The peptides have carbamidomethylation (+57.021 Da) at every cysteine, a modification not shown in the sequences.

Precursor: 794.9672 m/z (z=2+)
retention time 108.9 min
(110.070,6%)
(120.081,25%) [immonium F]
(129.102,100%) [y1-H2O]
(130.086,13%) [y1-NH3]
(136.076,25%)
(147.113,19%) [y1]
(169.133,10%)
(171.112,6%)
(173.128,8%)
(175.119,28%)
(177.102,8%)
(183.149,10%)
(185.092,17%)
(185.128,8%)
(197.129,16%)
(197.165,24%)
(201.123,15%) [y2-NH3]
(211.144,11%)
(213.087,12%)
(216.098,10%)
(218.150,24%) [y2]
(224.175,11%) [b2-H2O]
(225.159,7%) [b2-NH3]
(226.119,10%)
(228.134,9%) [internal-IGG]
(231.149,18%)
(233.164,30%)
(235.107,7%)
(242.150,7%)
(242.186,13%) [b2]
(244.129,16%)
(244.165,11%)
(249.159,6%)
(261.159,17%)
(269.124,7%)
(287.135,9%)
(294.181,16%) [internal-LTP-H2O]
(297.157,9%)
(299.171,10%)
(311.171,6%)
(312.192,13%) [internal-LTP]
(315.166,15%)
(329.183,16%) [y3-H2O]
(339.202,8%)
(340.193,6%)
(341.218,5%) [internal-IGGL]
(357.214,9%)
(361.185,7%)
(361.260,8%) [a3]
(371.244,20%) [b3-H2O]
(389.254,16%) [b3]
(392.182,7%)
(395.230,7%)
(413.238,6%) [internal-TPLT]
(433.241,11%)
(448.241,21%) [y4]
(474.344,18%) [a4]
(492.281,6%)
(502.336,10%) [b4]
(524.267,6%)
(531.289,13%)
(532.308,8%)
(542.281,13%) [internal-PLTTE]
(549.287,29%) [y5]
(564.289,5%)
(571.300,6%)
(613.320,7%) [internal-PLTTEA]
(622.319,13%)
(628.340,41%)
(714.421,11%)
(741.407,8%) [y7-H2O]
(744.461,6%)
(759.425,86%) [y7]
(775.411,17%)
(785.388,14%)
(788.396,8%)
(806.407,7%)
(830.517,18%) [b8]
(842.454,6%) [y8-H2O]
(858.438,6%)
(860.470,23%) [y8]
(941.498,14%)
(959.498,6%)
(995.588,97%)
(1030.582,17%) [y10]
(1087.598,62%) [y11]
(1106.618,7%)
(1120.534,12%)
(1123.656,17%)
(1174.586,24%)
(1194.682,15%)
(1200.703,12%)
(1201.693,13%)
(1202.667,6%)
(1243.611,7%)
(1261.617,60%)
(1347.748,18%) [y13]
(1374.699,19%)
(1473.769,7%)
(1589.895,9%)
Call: KLFIGGLTPLTTEAK
Estimated probability: 99%
Modified residues: none
Share of listed intensity explained: 42%
Protein: Putative heterogeneous nuclear ribonucleoprotein (A0A3Q0KG14)
Position in protein: 18-32
Taxon: Schistosoma mansoni

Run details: The sample was taken from Schistosoma mansoni. Sample details: material: male head; time: adult, 45 days after mouse infection; sex: male. Proteins were subjected to digestion with trypsin.